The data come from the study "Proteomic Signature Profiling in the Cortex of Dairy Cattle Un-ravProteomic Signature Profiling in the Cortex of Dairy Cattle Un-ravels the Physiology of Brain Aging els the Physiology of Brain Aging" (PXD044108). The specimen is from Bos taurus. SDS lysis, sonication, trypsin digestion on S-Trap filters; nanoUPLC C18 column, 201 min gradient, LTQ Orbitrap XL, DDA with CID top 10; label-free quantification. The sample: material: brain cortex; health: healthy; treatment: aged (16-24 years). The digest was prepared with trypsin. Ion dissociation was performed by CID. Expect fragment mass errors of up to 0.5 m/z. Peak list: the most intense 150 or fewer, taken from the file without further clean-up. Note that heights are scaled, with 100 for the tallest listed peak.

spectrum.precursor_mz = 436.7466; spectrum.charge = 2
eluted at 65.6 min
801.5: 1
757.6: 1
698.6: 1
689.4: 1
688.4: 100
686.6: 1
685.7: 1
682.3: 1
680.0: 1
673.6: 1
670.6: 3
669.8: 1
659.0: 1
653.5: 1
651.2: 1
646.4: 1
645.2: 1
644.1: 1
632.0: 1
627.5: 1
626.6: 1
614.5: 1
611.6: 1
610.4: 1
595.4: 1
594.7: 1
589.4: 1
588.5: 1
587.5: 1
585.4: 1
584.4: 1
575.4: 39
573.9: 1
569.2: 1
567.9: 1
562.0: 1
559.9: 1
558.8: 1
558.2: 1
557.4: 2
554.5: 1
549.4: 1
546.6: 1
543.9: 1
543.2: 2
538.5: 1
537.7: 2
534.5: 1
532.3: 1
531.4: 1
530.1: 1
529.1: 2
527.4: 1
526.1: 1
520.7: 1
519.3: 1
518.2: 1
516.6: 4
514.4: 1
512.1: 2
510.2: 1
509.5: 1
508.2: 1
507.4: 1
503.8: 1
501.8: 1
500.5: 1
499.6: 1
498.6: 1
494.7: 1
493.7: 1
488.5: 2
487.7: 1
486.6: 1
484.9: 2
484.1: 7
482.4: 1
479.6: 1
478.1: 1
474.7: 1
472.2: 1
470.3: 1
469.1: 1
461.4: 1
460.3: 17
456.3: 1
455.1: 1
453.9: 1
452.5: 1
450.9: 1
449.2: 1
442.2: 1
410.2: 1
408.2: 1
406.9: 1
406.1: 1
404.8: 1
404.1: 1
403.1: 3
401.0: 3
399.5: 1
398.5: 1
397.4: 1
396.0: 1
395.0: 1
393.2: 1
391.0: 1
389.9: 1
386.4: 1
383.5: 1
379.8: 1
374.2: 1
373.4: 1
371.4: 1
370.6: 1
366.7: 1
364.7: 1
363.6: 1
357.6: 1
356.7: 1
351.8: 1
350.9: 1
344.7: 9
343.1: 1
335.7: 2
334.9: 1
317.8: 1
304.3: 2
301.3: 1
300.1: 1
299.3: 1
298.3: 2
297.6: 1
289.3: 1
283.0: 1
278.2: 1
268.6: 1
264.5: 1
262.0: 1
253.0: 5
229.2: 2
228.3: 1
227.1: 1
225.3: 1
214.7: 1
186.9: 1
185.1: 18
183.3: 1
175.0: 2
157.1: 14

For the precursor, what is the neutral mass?
From (m/z − 1.00728) × 2 we get 871.479 Da.

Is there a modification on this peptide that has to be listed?
Negative.

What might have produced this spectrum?
AIIDGVER (99%)

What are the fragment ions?
304.3 is y2, 460.3 is y4, 575.4 is y5, 688.4 is y6, 344.7 is y6²⁺, 185.1 is b2, 335.7 is y6-H2O²⁺, 157.1 is y1-H2O or a2, 461.4 is y4 isotope, 689.4 is y6 isotope

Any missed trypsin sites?
The peptide contains none.

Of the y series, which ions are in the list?
y2, y4, y5 and y6.